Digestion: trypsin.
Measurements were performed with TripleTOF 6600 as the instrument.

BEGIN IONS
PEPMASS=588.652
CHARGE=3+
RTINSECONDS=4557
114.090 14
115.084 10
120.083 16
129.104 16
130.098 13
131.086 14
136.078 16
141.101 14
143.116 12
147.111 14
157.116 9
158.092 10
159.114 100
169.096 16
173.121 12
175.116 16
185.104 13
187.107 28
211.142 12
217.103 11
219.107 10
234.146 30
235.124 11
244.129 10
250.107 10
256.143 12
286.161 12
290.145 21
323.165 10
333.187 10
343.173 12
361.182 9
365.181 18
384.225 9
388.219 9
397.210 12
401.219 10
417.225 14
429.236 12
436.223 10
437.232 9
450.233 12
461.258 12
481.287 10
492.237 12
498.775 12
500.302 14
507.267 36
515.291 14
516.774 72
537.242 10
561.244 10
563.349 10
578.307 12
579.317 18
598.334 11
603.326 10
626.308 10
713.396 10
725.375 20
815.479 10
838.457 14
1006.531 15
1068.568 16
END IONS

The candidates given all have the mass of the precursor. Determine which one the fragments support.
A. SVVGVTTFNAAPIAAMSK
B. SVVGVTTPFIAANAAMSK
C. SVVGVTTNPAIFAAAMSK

Candidate C. b and y ions that find a matching peak: 6 for A, 6 for B and 10 for C.

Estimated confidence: 0.99
Labelled peaks: a2+ 159.114 | y5+ 507.267 | y2+ 234.146 | b2+ 187.107 | y7+ 725.375 | y3+ 365.181 | b2-H2O+ 169.096 | y1-H2O+ 129.104 | immonium F 120.083 | y10+ 1006.531 | y8+ 838.457 | y1+ 147.111 | y6+ 578.307 | y4+ 436.223